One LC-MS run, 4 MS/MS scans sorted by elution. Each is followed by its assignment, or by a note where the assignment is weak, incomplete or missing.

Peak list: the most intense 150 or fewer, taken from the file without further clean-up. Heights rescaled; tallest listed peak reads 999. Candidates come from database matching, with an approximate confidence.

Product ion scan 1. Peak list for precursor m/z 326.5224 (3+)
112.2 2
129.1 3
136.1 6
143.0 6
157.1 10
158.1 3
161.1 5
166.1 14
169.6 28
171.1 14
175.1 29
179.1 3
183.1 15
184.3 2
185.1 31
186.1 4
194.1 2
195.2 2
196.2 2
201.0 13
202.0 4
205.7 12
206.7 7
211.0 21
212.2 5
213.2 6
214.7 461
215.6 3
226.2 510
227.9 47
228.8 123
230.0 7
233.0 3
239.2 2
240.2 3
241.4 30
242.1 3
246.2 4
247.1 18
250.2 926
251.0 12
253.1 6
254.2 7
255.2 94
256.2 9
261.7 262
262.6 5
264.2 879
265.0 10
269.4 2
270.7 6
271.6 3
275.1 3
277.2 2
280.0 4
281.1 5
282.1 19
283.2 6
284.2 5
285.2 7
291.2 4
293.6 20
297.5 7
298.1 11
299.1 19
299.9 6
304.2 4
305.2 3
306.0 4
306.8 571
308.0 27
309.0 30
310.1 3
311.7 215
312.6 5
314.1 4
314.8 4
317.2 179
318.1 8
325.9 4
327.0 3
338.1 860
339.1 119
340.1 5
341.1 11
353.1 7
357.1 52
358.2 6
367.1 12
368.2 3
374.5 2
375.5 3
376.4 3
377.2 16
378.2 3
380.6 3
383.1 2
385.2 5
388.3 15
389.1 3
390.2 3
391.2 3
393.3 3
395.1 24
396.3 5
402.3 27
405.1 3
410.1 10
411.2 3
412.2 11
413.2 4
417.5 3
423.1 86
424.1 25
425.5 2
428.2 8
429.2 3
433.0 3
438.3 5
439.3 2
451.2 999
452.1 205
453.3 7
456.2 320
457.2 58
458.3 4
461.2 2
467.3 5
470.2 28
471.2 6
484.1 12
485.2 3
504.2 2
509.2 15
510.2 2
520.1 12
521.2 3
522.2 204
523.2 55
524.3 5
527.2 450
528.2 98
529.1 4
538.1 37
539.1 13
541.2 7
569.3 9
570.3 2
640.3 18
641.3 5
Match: AREVALYR
ID confidence: very strong
Alternatives: none close
Monoisotopic mass: 976.5454 Da
Observed mass: 976.545 Da
Order not fixed by the main ion series: A1-E3
Peak labels:
* 169.6 = y2++
* 175.1 = y1
* 211.0 = b2-NH3
* 226.2 = y3++
* 228.8 = b4++
* 255.2 = b5-H2O++
* 261.7 = y4++
* 264.2 = b5++
* 338.1 = y2
* 357.1 = b3
* 358.2 = b3 isotope
* 402.3 = b7++
* 451.2 = y3
* 452.1 = y3 isotope
* 456.2 = b4
* 457.2 = b4 isotope
* 522.2 = y4
* 523.2 = y4 isotope
* 527.2 = b5
* 528.2 = b5 isotope

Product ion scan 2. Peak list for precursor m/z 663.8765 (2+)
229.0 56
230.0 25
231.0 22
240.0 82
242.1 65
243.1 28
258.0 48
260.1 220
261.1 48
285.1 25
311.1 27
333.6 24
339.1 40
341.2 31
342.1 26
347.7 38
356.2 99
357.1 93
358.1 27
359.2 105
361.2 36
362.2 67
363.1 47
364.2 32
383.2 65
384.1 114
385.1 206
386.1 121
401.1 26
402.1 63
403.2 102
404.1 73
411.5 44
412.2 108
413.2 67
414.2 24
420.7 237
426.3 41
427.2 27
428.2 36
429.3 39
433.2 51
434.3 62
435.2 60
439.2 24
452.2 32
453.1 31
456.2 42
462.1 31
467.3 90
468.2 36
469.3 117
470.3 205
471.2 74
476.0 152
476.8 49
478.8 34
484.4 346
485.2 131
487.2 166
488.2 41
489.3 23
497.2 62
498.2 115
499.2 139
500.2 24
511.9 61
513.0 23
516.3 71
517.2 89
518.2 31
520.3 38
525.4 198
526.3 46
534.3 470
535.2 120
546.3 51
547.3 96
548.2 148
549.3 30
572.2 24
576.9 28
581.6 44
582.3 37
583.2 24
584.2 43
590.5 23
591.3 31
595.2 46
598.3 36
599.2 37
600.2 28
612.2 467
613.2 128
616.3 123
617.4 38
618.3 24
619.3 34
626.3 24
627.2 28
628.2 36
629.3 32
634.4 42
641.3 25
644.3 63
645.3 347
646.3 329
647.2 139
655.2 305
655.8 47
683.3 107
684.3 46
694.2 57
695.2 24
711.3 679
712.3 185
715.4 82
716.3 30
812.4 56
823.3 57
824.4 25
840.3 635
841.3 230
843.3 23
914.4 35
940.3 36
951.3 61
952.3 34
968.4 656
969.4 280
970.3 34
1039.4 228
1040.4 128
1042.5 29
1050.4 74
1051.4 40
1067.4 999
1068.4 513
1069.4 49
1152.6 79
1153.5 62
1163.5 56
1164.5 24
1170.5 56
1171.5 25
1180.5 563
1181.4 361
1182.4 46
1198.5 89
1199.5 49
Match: RQQAQVEQVLK
ID confidence: very strong
Alternatives: none close
Monoisotopic mass: 1325.7415 Da
Observed mass: 1325.738 Da
Order not fixed by the main ion series: none
Peak labels:
* 242.1 = y2-H2O
* 260.1 = y2
* 285.1 = b2
* 341.2 = y3-H2O
* 356.2 = b6++
* 359.2 = y3
* 385.1 = a3
* 420.7 = b7++
* 456.2 = a4
* 469.3 = y4-H2O
* 470.3 = y4-NH3
* 471.2 = y4-NH3 isotope
* 487.2 = y4
* 488.2 = y4 isotope
* 534.3 = b9++
* 595.2 = b5-NH3
* 598.3 = y5-H2O
* 599.2 = y5-NH3
* 612.2 = b5
* 613.2 = b5 isotope
* 616.3 = y5
* 617.4 = y5 isotope
* 655.2 = prec-H2O++
* 683.3 = a6
* 694.2 = b6-NH3
* 695.2 = b6-NH3 isotope
* 711.3 = b6
* 712.3 = b6 isotope
* 715.4 = y6
* 716.3 = y6 isotope
* 823.3 = b7-NH3
* 824.4 = b7-NH3 isotope
* 840.3 = b7
* 841.3 = b7 isotope
* 843.3 = y7
* 914.4 = y8
* 951.3 = b8-NH3
* 952.3 = b8-NH3 isotope
* 968.4 = b8
* 969.4 = b8 isotope
* 1039.4 = a9
* 1042.5 = y9
* 1067.4 = b9
* 1068.4 = b9 isotope
* 1163.5 = b10-NH3
* 1164.5 = b10-NH3 isotope
* 1170.5 = y10
* 1171.5 = y10 isotope
* 1180.5 = b10
* 1181.4 = b10 isotope

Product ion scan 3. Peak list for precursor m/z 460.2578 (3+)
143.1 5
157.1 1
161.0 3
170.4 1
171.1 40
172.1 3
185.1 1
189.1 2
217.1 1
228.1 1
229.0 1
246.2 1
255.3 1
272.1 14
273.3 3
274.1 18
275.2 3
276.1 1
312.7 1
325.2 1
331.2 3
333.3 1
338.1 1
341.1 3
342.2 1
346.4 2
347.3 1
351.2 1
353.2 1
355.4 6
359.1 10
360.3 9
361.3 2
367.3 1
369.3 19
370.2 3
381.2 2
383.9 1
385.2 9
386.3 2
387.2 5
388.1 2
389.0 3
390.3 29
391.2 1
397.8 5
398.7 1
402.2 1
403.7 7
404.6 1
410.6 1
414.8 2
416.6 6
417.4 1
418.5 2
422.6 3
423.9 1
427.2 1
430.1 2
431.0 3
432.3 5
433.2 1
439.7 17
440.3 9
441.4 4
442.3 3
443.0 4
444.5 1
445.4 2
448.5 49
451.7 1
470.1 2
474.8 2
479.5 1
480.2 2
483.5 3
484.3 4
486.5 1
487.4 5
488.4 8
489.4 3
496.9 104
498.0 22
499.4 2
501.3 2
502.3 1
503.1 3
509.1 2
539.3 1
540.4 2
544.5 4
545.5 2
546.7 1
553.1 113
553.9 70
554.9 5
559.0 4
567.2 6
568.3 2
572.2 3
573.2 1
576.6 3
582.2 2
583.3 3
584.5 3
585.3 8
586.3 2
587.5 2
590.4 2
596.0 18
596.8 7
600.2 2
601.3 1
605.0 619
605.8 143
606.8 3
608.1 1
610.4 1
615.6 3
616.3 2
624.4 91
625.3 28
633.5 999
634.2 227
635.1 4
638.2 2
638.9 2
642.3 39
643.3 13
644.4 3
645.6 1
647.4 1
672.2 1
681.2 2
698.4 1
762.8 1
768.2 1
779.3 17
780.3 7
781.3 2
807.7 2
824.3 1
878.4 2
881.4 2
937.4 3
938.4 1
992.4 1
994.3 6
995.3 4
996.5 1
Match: LGCINVHGSLLPR
ID confidence: very strong
Alternatives: none close
Monoisotopic mass: 1377.7551 Da
Observed mass: 1377.752 Da
Order not fixed by the main ion series: N5-V6, G8-R13
Peak labels:
* 171.1 = b2
* 390.3 = y7++
* 496.9 = y9++
* 553.1 = y10++
* 605.0 = y11++
* 624.4 = y12-H2O++ or y6-H2O
* 633.5 = y12++
* 642.3 = y6
* 643.3 = y6 isotope

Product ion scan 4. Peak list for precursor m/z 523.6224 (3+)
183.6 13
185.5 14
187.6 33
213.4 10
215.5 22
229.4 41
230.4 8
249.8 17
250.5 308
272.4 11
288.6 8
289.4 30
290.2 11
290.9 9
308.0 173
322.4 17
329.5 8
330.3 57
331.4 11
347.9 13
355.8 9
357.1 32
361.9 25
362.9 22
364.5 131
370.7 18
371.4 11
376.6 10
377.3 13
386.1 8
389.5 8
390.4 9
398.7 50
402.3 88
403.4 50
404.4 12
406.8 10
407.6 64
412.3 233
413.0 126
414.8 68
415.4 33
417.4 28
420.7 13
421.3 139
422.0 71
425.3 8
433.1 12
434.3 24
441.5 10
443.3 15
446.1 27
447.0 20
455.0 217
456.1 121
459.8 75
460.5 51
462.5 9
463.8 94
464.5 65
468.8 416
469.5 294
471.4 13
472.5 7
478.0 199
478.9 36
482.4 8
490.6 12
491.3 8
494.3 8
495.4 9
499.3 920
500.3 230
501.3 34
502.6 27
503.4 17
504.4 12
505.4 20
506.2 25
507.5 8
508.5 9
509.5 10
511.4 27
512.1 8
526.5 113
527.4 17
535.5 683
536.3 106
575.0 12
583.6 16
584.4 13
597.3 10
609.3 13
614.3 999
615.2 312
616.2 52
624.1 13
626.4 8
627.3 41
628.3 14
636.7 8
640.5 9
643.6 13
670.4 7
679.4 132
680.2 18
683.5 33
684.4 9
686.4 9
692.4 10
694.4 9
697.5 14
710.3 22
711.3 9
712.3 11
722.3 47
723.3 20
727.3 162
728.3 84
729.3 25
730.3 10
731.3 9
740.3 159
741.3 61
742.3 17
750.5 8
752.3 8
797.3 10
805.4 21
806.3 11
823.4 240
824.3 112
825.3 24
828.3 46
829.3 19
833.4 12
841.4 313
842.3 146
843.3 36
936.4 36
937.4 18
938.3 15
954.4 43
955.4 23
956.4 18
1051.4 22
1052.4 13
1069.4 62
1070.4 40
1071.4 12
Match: no peptide assigned
Observed mass: 1567.845 Da

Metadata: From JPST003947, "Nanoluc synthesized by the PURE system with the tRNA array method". Sample details: material: in vitro translated Nanoluc protein. Digestion was done with trypsin. Mass spectrometer: LTQ Orbitrap Velos. Fragmentation method: CID. Fragment tolerance: 0.5 m/z.